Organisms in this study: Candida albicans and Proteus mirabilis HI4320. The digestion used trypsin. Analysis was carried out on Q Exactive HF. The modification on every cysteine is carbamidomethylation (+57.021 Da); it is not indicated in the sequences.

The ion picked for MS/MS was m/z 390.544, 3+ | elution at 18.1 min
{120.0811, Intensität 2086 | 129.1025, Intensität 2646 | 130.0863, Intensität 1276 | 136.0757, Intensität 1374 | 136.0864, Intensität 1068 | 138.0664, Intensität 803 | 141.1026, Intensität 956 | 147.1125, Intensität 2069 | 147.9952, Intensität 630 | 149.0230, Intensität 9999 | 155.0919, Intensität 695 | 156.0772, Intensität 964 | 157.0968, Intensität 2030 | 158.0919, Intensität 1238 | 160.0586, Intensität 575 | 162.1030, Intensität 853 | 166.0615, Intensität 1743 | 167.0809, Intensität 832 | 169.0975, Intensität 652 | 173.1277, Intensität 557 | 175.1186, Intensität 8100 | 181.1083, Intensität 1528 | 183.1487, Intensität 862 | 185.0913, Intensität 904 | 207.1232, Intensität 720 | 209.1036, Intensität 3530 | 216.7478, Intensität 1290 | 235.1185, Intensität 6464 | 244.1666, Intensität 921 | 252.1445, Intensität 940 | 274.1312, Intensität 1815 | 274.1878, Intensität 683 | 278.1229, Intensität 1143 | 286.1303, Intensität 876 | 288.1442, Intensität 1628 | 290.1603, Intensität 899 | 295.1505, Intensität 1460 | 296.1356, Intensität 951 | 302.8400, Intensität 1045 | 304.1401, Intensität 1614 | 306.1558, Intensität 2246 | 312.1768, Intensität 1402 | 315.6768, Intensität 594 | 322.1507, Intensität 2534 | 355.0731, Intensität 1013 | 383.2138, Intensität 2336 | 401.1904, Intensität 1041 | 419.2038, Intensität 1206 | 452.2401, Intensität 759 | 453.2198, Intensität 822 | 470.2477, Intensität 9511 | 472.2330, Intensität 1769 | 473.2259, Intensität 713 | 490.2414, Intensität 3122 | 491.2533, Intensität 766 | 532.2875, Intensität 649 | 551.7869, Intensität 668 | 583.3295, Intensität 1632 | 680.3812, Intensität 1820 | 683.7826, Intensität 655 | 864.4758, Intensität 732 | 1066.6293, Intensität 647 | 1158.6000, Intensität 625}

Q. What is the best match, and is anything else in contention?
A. APHPSPLSAHR
ID confidence: 0.99
Not ruled out: -

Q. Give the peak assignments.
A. 470.2477 y4, 175.1186 y1, 490.2414 b5, 322.1507 HPS internal, 383.2138 y3, 306.1558 b3, 680.3812 y6, 472.2330 b5-H2O, 583.3295 y5, 288.1442 b3-H2O, 304.1401 HPS-H2O internal, 295.1505 y2-NH3, 312.1768 y2, 158.0919 y1-NH3, 419.2038 PHPS internal, 278.1229 SAH-H2O internal, 141.1026 a2, 296.1356 SAH internal, 453.2198 y4-NH3, 452.2401 y4-H2O, 864.4758 y8, 169.0975 b2

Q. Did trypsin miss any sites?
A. It has none.

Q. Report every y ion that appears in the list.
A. y1, y2, y3, y4, y5, y6 and y8.

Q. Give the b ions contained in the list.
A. b2, b3 and b5.

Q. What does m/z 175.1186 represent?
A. Ion y1 is the peak at m/z 175.1186: the last residue (R), charge 1+.